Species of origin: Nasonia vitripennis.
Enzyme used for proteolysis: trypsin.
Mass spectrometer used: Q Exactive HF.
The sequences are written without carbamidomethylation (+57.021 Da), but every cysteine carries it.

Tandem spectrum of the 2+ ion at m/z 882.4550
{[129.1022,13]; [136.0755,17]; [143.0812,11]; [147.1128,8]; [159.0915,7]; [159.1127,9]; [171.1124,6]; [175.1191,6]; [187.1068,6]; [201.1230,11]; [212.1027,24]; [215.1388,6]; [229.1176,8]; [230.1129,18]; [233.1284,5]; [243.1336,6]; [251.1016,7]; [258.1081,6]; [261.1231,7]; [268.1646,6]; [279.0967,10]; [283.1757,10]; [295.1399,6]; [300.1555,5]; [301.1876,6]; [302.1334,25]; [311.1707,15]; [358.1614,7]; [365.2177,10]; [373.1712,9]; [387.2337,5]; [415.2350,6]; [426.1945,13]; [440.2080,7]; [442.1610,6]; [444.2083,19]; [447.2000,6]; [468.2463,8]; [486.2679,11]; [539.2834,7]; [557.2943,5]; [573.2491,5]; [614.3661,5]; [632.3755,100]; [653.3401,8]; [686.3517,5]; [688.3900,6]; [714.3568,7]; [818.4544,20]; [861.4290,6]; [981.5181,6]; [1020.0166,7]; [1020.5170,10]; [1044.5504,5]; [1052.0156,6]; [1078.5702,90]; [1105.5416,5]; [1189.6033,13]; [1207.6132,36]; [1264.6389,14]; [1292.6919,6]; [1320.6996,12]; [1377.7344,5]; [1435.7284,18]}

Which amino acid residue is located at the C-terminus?
Lysine, K.

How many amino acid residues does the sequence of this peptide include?
It has 16 residues.

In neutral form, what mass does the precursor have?
1762.895 Da, which is the difference m/z − 1.00728 multiplied by 2.

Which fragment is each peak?
| m/z | ion |
|---|---|
| 129.1022 | y1-H2O |
| 136.0755 | Imm-Y |
| 143.0812 | b2 |
| 147.1128 | y1 |
| 159.0915 | Imm-W |
| 159.1127 | internal SV-CO |
| 171.1124 | internal GL |
| 187.1068 | internal SV |
| 201.1230 | y2-NH3 |
| 212.1027 | b3-H2O |
| 215.1388 | internal IE-CO |
| 229.1176 | internal DI |
| 230.1129 | b3 |
| 233.1284 | internal PY-CO |
| 243.1336 | internal IE |
| 261.1231 | internal PY |
| 268.1646 | internal PGL |
| 302.1334 | internal SVD |
| 311.1707 | b4-H2O |
| 358.1614 | internal DIE |
| 365.2177 | y3 |
| 373.1712 | internal ASVD |
| 415.2350 | internal PGLF |
| 426.1945 | b5-H2O |
| 444.2083 | b5 |
| 447.2000 | internal PYW |
| 486.2679 | internal PGLFA |
| 539.2834 | b6-H2O |
| 557.2943 | b6 |
| 632.3755 | y6 |
| 714.3568 | internal PYWPGL |
| 818.4544 | y7 |
| 981.5181 | y8 |
| 1078.5702 | y9 |
| 1189.6033 | y10-H2O |
| 1207.6132 | y10 |
| 1320.6996 | y11 |
| 1435.7284 | y12 |

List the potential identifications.
AASVDIEPYWPGLFAK - 0.99
Probably mixed in: EAGMLGYNEILEDIAK [z=2] - b3 258.1081, y6 688.3900, y9 1044.5504, y11 1264.6389